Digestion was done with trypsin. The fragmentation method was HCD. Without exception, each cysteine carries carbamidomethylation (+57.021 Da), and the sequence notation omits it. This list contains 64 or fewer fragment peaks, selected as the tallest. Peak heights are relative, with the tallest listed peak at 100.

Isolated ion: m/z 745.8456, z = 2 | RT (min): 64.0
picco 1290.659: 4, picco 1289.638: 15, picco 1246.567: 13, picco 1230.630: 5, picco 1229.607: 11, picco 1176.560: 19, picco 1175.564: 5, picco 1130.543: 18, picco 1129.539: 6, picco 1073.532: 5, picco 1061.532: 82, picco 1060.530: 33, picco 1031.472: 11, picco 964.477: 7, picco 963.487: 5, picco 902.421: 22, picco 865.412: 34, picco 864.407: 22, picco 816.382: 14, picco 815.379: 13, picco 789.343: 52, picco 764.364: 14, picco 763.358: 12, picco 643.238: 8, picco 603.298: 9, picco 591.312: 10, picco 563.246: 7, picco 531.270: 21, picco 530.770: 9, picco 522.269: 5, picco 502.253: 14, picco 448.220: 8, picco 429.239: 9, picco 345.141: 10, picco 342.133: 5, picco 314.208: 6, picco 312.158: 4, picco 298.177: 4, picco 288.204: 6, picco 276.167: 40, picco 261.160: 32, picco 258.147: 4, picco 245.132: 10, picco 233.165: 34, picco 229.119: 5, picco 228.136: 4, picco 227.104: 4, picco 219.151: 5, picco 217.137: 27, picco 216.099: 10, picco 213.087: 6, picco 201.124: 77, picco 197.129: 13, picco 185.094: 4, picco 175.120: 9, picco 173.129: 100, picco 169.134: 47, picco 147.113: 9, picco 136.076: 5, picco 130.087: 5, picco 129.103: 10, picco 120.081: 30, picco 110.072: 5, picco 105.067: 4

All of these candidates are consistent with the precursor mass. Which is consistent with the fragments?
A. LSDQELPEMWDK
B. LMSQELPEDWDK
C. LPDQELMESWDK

B.

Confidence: firm, 99%
Annotated peaks:
- 789.343: y6+
- 217.137: a2+
- 902.421: y7+
- 1246.567: y10+
- 1031.472: y8+
- 129.103: y1-H2O+
- 245.132: b2+
- 147.113: y1+
- 448.220: y3+
- 563.246: y4+
- 130.087: y1-NH3+